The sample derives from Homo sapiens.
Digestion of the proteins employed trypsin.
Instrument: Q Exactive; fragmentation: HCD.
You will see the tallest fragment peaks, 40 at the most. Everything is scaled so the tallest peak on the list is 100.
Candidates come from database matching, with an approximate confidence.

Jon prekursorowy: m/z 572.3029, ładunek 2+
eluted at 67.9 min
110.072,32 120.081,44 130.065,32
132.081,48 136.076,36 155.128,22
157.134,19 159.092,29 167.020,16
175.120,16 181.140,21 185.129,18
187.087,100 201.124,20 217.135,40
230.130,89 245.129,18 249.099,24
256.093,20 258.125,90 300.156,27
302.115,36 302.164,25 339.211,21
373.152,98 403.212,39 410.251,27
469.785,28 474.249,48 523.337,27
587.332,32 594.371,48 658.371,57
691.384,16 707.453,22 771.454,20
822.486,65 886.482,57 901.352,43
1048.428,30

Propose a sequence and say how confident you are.
AWDIAIATM[+15.9949]K[+8.0142]
Reliability: confident

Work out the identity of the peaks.
155.128,y1
157.134,int(IA-CO)
159.092,immonium W
185.129,int(IA)
230.130,a2
258.125,b2
300.156,int(DIA)
302.115,int(WD)
302.164,y2
339.211,y3-CH4SO
373.152,b3
403.212,y3
410.251,y4-CH4SO
474.249,y4
523.337,y5-CH4SO
587.332,y5
594.371,y6-CH4SO
658.371,y6
707.453,y7-CH4SO
771.454,y7
822.486,y8-CH4SO
886.482,y8

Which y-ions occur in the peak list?
y1, y2, y3, y4, y5, y6, y7 and y8.

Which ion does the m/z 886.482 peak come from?
m/z: 886.482 | Ion: y8 | Description: the last 8 residues (DIAIATMK), charge 1+